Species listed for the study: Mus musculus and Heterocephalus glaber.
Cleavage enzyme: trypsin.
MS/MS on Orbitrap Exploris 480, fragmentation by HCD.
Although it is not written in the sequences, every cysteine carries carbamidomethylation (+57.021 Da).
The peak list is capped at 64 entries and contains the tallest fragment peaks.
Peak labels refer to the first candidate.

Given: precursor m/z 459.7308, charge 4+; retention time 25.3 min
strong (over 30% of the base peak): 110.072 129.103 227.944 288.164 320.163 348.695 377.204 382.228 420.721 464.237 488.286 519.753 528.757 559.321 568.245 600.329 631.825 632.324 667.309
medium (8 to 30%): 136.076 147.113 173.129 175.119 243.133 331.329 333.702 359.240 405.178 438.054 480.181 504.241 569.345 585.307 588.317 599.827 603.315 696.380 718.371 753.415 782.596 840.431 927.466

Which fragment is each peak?
y1 175.119
y3 359.240
y4 488.286
y5 559.321
y6 696.380
y6^2+ 348.695
y7^2+ 377.204
y8 840.431
y8^2+ 420.721
y9 927.466
y9^2+ 464.237
y10^2+ 528.757
y11^2+ 585.307
b3 405.178
b4 568.245
b5 667.309
y10-H2O^2+ 519.753
b5-CH4SO 603.315
IE internal 243.133
imm H 110.072
imm Y 136.076

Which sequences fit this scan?
1) M[Oxidation]EKYVIESSGHAELAR - 99%

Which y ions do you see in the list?
y1, y3, y4, y5, y6, y7, y8, y9, y10 and y11.